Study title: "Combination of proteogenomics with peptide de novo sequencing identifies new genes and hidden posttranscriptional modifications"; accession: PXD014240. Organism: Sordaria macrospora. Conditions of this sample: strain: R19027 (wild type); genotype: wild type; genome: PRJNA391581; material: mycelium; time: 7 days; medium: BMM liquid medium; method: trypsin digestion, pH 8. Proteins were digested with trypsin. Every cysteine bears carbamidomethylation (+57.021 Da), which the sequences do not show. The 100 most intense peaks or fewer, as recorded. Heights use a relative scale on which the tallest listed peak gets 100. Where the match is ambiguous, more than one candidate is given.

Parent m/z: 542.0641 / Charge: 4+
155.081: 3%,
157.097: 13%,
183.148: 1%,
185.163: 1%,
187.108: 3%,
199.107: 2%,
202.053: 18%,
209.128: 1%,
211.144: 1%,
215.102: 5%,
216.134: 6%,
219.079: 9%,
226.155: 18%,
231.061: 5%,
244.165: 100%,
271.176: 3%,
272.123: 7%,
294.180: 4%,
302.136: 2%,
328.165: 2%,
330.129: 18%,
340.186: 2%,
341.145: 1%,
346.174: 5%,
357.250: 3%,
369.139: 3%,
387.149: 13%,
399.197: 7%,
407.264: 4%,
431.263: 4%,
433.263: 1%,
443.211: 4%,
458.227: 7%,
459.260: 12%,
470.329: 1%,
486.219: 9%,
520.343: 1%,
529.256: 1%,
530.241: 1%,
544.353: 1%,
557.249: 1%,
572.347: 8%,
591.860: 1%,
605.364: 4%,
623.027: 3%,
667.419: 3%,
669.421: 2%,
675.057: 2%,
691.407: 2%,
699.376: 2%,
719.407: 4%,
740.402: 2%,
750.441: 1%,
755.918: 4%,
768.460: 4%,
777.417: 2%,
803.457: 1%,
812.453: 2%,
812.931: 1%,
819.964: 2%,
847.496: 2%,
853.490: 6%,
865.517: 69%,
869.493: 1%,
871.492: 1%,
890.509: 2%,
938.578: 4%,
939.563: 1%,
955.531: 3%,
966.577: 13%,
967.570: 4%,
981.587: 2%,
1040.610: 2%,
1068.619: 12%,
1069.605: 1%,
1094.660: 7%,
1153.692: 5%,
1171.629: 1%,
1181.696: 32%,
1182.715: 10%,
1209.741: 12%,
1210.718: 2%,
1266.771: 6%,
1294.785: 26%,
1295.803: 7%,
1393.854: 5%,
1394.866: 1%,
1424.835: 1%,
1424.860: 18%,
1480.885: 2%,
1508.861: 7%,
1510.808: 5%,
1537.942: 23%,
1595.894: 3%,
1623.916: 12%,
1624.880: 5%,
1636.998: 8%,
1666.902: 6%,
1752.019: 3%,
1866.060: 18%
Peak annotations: 244.165 y2+; 357.250 y3+; 470.329 y4+; 1209.741 y10+; 605.364 y10++; 669.421 y11++; 1424.860 y12+; 1537.942 y13+; 1636.998 y14+; 1752.019 y15+; 623.027 y16+++; 675.057 y18+++; 226.155 y2-H2O+; 1094.660 y9-H2O+; 272.123 internal GVD; 330.129 internal VDD; 340.186 internal LPE; 387.149 internal GVDD; 443.211 internal DDVI
Candidate sequences:
#1 AAGVDDVISKPFRLPELIPK (prob. 99%)
Mods: none | Share of listed intensity explained: 35% | Protein match: Histidine kinase group protein (SMACR_00215, A0A8S9A4P1) | Measured neutral mass: 2164.227 Da | Stretches of unproven order: G3-V4, P11-E16, P19-K20
Probably co-isolated: AM[Oxidation]PTFIIFK (2+), giving 219.079 b2+; 294.180 y2+; 407.264 y3+; 667.419 y5+; 768.460 y6+; 865.517 y7+